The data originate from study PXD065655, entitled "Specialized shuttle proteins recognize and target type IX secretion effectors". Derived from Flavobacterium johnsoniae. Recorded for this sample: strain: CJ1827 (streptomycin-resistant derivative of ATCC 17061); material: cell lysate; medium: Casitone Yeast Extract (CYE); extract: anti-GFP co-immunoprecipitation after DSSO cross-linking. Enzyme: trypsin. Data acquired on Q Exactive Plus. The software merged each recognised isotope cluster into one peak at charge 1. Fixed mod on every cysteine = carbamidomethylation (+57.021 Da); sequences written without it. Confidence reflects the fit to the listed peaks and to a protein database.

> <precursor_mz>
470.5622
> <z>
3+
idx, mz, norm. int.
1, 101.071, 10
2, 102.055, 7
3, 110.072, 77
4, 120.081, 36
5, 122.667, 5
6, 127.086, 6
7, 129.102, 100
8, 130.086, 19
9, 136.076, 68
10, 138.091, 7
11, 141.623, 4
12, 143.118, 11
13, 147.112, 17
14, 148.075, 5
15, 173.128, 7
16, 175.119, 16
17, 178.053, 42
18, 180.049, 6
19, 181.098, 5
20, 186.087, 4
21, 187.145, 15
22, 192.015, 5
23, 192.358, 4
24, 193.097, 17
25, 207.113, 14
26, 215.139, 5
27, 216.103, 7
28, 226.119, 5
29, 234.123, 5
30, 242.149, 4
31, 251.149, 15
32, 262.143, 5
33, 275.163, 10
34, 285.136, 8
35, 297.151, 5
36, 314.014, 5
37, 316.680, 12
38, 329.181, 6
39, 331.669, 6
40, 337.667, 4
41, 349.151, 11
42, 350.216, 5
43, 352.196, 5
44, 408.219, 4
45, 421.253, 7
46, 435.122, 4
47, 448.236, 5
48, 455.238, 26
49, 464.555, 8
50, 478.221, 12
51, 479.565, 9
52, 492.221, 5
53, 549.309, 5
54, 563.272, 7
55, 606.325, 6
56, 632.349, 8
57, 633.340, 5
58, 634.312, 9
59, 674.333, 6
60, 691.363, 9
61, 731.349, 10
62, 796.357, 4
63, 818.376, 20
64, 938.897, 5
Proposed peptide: HFAVHSGPEWSR, 99%
Error: +0.8 ppm
Share of listed intensity explained: 31%
Backbone bonds with an ion: 7 of 11
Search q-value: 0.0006
Neutral mass: 1408.665 Da
Stretches of unproven order: H1-F2, A3-V4, P8-E9, W10-S11
Annotation: 175.119 y1, 448.236 y3, 674.333 y5, 337.667 y5++, 731.349 y6, 818.376 y7, 478.221 y8++, 563.272 y10++, 285.136 b2, 455.238 b4, 216.103 y3-NH3++, 464.555 p-H2O+++, 102.055 imm(E), 110.072 imm(H), 120.081 imm(F)